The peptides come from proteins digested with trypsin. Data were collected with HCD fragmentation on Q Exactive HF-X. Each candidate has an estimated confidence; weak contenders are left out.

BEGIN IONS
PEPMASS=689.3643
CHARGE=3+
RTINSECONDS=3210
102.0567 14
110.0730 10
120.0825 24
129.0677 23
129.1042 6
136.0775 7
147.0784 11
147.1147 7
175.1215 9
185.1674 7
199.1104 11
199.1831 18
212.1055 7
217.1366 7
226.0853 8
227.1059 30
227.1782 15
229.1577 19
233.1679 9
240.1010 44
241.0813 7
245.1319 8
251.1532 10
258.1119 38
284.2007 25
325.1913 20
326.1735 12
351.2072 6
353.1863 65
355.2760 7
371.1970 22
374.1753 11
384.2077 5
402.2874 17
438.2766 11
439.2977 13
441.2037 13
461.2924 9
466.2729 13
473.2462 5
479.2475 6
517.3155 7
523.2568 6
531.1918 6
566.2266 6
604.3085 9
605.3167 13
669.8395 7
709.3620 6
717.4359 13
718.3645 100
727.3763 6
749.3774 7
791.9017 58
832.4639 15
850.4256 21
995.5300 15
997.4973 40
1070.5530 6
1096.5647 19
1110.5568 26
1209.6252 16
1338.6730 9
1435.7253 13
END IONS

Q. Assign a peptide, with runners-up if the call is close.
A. EQLIFPEVDYDTVDKVR
P(correct): 99%

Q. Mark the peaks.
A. {"175.1215": "y(1)", "402.2874": "y(3)", "517.3155": "y(4)", "717.4359": "y(6)", "832.4639": "y(7)", "995.5300": "y(8)", "1110.5568": "y(9)", "1209.6252": "y(10)", "605.3167": "y(10)++", "1338.6730": "y(11)", "669.8395": "y(11)++", "1435.7253": "y(12)", "718.3645": "y(12)++", "791.9017": "y(13)++", "258.1119": "b(2)", "371.1970": "b(3)", "709.3620": "y(12)-H2O++", "240.1010": "b(2)-H2O", "353.1863": "b(3)-H2O", "466.2729": "b(4)-H2O", "102.0567": "a(1)", "199.1104": "int(PE-CO)", "199.1831": "int(LI-CO)", "217.1366": "int(FP-CO)", "227.1059": "int(PE)", "227.1782": "int(LI)", "245.1319": "int(FP)", "326.1735": "int(PEV)", "374.1753": "int(FPE)", "441.2037": "int(PEVD)", "473.2462": "int(FPEV)", "120.0825": "imm. F", "136.0775": "imm. Y"}